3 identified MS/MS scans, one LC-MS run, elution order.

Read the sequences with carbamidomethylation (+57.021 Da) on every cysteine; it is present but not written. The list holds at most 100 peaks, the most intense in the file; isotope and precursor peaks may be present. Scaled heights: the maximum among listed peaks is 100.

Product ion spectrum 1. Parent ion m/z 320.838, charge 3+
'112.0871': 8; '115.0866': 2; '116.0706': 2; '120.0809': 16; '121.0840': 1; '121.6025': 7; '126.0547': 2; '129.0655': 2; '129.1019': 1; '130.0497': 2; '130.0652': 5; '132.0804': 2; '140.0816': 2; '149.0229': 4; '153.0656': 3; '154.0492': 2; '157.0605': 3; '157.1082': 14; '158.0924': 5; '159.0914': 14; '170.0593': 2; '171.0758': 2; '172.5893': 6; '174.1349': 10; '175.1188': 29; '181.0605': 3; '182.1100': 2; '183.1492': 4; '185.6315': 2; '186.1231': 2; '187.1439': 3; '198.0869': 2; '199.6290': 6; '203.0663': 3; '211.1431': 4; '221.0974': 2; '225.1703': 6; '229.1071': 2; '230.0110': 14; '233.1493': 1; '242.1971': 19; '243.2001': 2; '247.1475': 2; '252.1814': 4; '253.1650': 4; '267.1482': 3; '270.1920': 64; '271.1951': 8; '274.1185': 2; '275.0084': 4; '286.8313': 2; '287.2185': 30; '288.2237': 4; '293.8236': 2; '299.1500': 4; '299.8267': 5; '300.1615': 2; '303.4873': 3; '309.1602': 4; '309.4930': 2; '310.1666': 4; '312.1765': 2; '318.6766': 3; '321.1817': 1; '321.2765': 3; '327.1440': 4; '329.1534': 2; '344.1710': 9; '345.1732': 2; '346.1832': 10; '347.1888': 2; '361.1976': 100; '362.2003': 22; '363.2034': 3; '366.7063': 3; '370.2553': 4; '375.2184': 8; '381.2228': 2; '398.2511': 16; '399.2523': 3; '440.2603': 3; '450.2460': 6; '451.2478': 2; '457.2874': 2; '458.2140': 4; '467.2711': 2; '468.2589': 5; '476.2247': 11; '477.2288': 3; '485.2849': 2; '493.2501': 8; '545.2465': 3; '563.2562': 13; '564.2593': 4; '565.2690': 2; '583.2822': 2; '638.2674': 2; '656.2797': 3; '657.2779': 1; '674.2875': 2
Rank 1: RLQSDWR
Reliability: 0.99
Modifications: none
Theoretical neutral mass: 959.4937 Da
Backbone bonds with an ion: 5 of 6
Fragment assignments: {"175.1188": "y1 +R", "361.1976": "y2 +W", "476.2247": "y3 +D", "563.2562": "y4 +S", "270.1920": "b2 +RL", "398.2511": "b3 +Q", "199.6290": "b3(2+)", "485.2849": "b4 +S", "157.1082": "y1-18", "158.0924": "y1-17", "344.1710": "y2-17", "172.5893": "y2-17(2+)", "458.2140": "y3-18", "545.2465": "y4-18", "674.2875": "y5-17", "252.1814": "b2-18", "253.1650": "b2-17", "381.2228": "b3-17", "467.2711": "b4-18", "468.2589": "b4-17", "583.2822": "b5-17", "242.1971": "a2", "370.2553": "a3", "457.2874": "a4", "203.0663": "int. SD", "112.0871": "immonium R-17", "159.0914": "immonium W", "243.2001": "a2+i", "271.1951": "b2+i", "345.1732": "y2-17+i", "362.2003": "y2+i", "363.2034": "y2+2i", "399.2523": "b3+i", "477.2288": "y3+i", "564.2593": "y4+i"}

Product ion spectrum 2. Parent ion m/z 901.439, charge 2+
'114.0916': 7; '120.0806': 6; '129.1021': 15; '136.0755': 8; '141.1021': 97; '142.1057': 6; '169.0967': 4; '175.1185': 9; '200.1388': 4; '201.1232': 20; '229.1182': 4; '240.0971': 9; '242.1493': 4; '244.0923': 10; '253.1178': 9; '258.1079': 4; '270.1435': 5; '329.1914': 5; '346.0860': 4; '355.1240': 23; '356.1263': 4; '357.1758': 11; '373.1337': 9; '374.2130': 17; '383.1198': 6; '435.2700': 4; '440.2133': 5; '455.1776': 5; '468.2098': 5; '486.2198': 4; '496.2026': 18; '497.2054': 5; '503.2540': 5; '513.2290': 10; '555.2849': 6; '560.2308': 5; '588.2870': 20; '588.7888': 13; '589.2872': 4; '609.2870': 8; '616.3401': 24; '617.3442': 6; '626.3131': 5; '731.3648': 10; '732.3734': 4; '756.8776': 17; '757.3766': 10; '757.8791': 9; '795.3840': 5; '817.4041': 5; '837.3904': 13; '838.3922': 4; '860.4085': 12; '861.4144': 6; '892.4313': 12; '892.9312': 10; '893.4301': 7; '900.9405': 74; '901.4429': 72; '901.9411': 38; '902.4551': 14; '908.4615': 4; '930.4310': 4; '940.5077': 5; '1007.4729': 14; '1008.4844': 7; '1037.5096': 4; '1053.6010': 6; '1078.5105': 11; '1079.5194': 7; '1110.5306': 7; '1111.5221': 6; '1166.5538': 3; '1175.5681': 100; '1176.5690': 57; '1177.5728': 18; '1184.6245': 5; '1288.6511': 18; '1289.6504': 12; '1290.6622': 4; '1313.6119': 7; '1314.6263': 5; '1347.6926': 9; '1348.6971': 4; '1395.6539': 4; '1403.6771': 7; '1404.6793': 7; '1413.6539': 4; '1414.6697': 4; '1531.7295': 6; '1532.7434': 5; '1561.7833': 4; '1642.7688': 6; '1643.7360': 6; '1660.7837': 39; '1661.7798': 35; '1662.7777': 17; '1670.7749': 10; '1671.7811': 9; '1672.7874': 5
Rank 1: [+42.0106]-VEQDLPAFEDLEGAAR
Reliability: 0.90
Modifications: acetylation on the N-terminus
Theoretical neutral mass: 1800.8530 Da
Backbone bonds with an ion: 13 of 15
Fragment assignments: {"175.1185": "y1 +R", "374.2130": "y4 +GAA", "503.2540": "y5 +E", "616.3401": "y6 +L", "731.3648": "y7 +D", "860.4085": "y8 +E", "1007.4729": "y9 +F", "1078.5105": "y10 +A", "1175.5681": "y11 +P", "588.2870": "y11(2+)", "1288.6511": "y12 +L", "1403.6771": "y13 +D", "1531.7295": "y14 +Q", "1660.7837": "y15 +E", "795.3840": "b7", "1642.7688": "y15-18", "1643.7360": "y15-17", "253.1178": "b2-18", "496.2026": "b4-18", "609.2870": "b5-18", "114.0916": "a1", "892.4313": "prec-18(2+)", "141.1021": "int. PA-28", "169.0967": "int. PA", "201.1232": "int. DL-28", "229.1182": "int. DL", "240.0971": "int. EQ-18", "244.0923": "int. QD", "258.1079": "int. EQ", "355.1240": "int. EQD-18", "357.1758": "int. QDL", "373.1337": "int. EQD", "486.2198": "int. EQDL", "560.2308": "int. PAFED", "120.0806": "immonium F", "142.1057": "int. PA-28+i", "356.1263": "int. EQD-18+i", "497.2054": "b4-18+i", "588.7888": "y11(2+)+i", "589.2872": "y11(2+)+2i", "617.3442": "y6+i", "732.3734": "y7+i", "861.4144": "y8+i", "892.9312": "prec-18(2+)+i", "893.4301": "prec-18(2+)+2i", "1008.4844": "y9+i", "1079.5194": "y10+i", "1176.5690": "y11+i", "1177.5728": "y11+2i", "1289.6504": "y12+i", "1290.6622": "y12+2i", "1404.6793": "y13+i", "1532.7434": "y14+i", "1661.7798": "y15+i", "1662.7777": "y15+2i"}

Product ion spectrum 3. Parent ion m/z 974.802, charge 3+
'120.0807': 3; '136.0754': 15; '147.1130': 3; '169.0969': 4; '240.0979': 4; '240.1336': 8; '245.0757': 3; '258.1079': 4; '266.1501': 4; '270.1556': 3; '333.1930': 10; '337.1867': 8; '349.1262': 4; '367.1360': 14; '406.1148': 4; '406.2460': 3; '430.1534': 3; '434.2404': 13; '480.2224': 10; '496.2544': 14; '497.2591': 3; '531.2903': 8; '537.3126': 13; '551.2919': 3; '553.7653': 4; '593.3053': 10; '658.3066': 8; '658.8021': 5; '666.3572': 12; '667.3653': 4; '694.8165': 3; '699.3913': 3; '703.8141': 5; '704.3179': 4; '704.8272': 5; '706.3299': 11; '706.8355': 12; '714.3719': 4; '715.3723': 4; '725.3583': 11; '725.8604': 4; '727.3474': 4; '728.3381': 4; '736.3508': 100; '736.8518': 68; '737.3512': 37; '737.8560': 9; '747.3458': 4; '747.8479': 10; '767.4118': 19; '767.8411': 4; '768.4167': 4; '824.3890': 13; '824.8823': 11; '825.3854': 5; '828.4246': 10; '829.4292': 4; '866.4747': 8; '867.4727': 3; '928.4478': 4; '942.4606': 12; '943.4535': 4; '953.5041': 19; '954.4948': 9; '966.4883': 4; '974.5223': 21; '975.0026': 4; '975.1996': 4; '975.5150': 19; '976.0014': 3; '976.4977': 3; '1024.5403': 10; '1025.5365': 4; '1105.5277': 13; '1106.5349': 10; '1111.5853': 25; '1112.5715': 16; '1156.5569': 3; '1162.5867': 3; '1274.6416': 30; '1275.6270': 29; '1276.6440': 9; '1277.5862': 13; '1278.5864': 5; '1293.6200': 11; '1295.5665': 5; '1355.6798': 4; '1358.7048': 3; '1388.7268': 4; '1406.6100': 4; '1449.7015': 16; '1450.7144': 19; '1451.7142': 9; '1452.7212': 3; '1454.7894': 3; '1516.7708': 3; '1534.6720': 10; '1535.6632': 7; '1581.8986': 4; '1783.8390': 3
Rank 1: APAPPPPAEGGYGDEQIYSASVTGLYWK isolated at M+1
Reliability: 0.90
Modifications: none
Theoretical neutral mass: 2920.3919 Da
Backbone bonds with an ion: 22 of 27
Fragment assignments: {"147.1130": "y1 +K", "333.1930": "y2 +W", "496.2544": "y3 +Y", "666.3572": "y5 +GL", "767.4118": "y6 +T", "866.4747": "y7 +V", "953.5041": "y8 +S", "1024.5403": "y9 +A", "1111.5853": "y10 +S", "1274.6416": "y11 +Y", "169.0969": "b2 +AP", "240.1336": "b3 +A", "337.1867": "b4 +P", "434.2404": "b5 +P", "531.2903": "b6 +P", "699.3913": "b8 +PA", "828.4246": "b9 +E", "942.4606": "b11 +GG", "1105.5277": "b12 +Y", "1277.5862": "b14 +GD", "1406.6100": "b15 +E", "1534.6720": "b16 +Q", "406.2460": "a5", "240.0979": "int. AEG-18", "258.1079": "int. AEG", "266.1501": "int. PAP", "430.1534": "int. GDEQ", "136.0754": "immonium Y", "497.2591": "y3+i", "667.3653": "y5+i", "768.4167": "y6+i", "829.4292": "b9+i", "867.4727": "y7+i", "1025.5365": "y9+i", "1106.5349": "b12+i", "1278.5864": "b14+i", "1535.6632": "b16+i"}

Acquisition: The sample was sourced from Homo sapiens. Proteins were digested with trypsin. How were the ions fragmented? By HCD.